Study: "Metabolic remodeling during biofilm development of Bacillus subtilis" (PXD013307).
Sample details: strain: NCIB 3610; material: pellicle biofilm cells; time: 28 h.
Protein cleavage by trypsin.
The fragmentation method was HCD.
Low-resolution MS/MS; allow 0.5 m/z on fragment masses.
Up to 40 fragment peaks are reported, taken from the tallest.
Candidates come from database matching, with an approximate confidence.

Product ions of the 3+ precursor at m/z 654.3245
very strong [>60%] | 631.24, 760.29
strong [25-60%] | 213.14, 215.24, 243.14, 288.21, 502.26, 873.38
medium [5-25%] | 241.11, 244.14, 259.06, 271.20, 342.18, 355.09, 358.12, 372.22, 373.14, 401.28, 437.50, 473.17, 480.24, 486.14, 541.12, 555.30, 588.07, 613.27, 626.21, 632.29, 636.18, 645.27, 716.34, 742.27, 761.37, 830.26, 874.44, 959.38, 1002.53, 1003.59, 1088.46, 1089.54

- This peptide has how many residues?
  The peptide has 17 residues.

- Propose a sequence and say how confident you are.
  * VLEMDGANEELEETILR	99%

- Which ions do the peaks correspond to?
  b2 = 213.14, y2-17 = 271.20, y2 = 288.21, b3 = 342.18, y3 = 401.28, y7^2 = 437.50, b4 = 473.17, b9^2 = 480.24, y4 = 502.26, y5-18 = 613.27, y5 = 631.24, y5 M+1 = 632.29, b6 = 645.27, b7 = 716.34, y6 = 760.29, y6 M+1 = 761.37, b8 = 830.26, y7 = 873.38, y7 M+1 = 874.44, b9 = 959.38, y8 = 1002.53, y8 M+1 = 1003.59, b10 = 1088.46, b10 M+1 = 1089.54

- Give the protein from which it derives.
  TPR repeat-containing protein YpiA (ypiA, P54389), residues 400 to 416.

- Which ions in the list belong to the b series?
  b2, b3, b4, b6, b7, b8, b9 and b10.

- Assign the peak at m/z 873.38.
  The signal at m/z 873.38 corresponds to y7, namely the last 7 residues (LEETILR), charge 1+.

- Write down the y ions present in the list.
  y2, y3, y4, y5, y6, y7 and y8.